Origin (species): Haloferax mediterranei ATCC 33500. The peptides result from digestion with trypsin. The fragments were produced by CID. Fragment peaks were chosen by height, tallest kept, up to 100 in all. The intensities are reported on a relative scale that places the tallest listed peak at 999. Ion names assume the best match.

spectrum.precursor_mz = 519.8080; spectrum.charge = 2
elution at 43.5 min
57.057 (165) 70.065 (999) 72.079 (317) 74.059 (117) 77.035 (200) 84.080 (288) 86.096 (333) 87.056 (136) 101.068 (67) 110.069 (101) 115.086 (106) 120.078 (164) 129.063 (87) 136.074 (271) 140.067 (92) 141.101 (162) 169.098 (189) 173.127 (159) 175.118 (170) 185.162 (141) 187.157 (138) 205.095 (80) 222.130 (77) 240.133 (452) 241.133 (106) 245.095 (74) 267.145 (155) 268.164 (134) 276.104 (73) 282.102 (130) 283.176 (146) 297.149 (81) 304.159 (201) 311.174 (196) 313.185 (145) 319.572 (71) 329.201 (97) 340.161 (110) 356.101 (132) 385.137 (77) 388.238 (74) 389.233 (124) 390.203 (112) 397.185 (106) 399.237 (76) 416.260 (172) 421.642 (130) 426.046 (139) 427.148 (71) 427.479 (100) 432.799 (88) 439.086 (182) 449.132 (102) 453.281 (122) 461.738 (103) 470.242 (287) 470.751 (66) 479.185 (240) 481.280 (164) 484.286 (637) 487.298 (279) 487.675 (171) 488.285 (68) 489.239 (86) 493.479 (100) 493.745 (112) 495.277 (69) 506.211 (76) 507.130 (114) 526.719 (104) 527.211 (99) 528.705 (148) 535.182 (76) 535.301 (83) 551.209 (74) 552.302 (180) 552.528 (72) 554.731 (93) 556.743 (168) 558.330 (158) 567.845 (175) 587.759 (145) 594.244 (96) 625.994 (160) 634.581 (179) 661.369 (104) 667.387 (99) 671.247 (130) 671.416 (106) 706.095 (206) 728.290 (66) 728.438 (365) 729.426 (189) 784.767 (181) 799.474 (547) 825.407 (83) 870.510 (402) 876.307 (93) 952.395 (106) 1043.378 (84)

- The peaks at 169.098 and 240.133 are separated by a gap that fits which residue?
  Peak-to-peak difference 71.035; matches alanine (A), residue mass 71.037.

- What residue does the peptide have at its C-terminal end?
  It is arginine (R).

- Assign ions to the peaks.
  y(1) = 175.12 | y(4) = 416.26 | y(5) = 487.30 | y(6) = 558.33 | y(7) = 671.42 | y(8) = 728.44 | y(9) = 799.47 | y(10) = 870.51 | y(11)(2+) = 484.29 | b(2) = 169.10 | b(3) = 240.13 | b(6) = 481.28 | y(4)-NH3 = 399.24 | a(2) = 141.10 | a(6) = 453.28 | int. AAGL = 313.19 | imm P = 70.07 | imm L/I = 86.10

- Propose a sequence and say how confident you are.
  APAAGLAAAGIR (0.99)

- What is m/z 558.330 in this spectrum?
  You are looking at y(6) at m/z 558.330, which corresponds to the last 6 residues (AAAGIR), charge 1+.

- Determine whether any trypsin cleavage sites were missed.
  No missed sites.